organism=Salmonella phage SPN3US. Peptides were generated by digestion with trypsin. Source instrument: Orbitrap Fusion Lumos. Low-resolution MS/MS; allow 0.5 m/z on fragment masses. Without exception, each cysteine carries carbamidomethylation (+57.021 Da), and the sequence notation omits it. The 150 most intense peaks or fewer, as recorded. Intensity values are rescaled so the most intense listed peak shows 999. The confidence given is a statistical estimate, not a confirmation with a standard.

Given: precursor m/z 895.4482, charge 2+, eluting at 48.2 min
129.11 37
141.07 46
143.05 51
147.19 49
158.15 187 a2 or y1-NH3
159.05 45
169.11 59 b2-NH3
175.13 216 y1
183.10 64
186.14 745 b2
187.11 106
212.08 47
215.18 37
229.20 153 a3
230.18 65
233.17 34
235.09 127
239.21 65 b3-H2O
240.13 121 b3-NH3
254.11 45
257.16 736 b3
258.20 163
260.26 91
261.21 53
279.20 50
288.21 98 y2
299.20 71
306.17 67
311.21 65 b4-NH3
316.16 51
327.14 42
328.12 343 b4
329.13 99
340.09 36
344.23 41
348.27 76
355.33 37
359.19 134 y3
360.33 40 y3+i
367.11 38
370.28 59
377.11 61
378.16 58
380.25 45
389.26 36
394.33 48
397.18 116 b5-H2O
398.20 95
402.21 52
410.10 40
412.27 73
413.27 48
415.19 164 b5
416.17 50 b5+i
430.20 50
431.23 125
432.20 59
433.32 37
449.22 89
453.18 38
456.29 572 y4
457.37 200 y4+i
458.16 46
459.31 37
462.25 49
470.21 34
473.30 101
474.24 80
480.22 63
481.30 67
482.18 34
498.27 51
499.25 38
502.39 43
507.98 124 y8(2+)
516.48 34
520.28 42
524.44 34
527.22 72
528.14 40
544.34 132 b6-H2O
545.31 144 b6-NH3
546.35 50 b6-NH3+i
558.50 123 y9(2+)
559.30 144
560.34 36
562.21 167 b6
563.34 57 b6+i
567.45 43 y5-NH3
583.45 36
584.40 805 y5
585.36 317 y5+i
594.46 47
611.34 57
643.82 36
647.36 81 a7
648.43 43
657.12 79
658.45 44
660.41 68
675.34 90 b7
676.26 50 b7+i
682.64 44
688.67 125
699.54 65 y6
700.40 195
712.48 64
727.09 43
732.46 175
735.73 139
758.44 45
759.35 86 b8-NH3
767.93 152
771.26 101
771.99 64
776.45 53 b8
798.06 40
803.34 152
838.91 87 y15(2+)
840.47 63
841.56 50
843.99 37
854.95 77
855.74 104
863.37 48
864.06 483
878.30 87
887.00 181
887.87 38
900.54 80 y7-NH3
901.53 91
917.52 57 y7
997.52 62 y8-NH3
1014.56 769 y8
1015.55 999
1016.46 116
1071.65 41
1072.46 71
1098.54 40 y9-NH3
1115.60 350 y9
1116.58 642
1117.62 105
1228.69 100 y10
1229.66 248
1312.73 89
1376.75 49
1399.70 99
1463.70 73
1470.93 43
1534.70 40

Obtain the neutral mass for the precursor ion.
Neutral mass = 2 × (m/z − 1.00728) = 1788.882 Da.

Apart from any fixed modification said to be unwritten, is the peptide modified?
Yes. To be listed: oxidation on M6 and dioxidation on W10.

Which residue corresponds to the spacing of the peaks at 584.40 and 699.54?
Delta = 115.14; match: aspartate (D) (residue mass 115.03).

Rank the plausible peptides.
  NAAASM[Oxidation]ITPW[Dioxidation]DKPAIR (90%)

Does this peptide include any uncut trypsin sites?
No site was missed.

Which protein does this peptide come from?
Putative major capsid protein (SPN3US_0075, G5DEG8), residues 514 to 529.

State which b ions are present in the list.
b2, b3, b4, b5, b6, b7 and b8.